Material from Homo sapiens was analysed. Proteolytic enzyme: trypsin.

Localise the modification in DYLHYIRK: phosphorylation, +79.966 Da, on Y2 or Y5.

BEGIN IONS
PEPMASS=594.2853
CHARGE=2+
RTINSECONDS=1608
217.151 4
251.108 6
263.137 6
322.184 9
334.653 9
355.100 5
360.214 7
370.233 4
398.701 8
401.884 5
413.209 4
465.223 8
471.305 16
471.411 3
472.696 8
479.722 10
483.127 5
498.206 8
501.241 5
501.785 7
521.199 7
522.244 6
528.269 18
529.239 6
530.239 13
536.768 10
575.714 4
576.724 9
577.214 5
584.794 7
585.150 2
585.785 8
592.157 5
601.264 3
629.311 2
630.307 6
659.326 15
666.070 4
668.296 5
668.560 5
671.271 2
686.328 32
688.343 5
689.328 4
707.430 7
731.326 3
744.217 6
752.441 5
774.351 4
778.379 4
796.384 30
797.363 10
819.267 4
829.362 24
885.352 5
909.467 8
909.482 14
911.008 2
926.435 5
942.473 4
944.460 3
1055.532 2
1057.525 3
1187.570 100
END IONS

ion(s): y4+ at 659.326, y5+ at 796.384 and y6+ at 909.467 | fits: Y5 | does not fit: Y2. The modification sits at Y5, so the peptide is DYLHY[Phospho]IRK.

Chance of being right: 99%
Assignments: a4+ 501.24 | b4+ 529.24 | y7++ 536.77 | y4+ 659.33 | y5+ 796.38 | b6+ 885.35 | y6+ 909.47